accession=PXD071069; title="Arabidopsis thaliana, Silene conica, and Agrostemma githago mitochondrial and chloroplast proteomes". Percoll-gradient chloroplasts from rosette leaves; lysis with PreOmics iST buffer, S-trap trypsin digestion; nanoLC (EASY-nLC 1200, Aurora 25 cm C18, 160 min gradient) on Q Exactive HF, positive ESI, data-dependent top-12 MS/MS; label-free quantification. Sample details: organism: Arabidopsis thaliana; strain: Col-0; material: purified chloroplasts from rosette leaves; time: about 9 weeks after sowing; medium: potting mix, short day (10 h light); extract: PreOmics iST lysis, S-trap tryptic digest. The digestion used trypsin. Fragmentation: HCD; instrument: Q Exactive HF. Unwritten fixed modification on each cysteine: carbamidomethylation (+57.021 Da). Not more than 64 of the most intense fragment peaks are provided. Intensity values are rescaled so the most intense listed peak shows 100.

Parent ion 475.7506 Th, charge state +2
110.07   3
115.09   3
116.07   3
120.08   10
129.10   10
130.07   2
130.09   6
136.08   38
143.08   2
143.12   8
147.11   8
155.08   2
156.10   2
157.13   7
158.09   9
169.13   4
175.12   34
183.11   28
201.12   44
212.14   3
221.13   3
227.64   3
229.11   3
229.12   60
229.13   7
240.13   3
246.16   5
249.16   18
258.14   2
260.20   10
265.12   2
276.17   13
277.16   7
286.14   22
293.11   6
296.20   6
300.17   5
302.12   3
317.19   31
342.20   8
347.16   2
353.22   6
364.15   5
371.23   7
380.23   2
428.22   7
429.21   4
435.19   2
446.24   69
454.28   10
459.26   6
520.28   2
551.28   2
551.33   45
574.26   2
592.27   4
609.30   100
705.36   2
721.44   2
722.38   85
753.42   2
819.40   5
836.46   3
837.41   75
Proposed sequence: LDLYEAAR
Posterior probability: 99%
PTMs: none
Formula: C42H67N11O14
Error: -0.3 ppm
Matched intensity: 71%
Backbone bonds with an ion: 7 of 7
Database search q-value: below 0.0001
Measured neutral mass: 949.487 Da
Order taken from the database: none
What each peak is:
m/z 115.09: internal AA-CO
m/z 136.08: Imm-Y
m/z 143.08: internal AA
m/z 158.09: y1-NH3
m/z 175.12: y1
m/z 201.12: a2
m/z 229.12: b2
m/z 229.13: y2-NH3
m/z 246.16: y2
m/z 249.16: internal LY-CO
m/z 265.12: internal YE-CO
m/z 277.16: internal LY
m/z 293.11: internal YE
m/z 300.17: y3-NH3
m/z 317.19: y3
m/z 342.20: b3
m/z 364.15: internal YEA
m/z 428.22: y4-H2O
m/z 429.21: y4-NH3
m/z 435.19: internal YEAA
m/z 446.24: y4
m/z 592.27: y5-NH3
m/z 609.30: y5
m/z 722.38: y6
m/z 819.40: y7-H2O
m/z 837.41: y7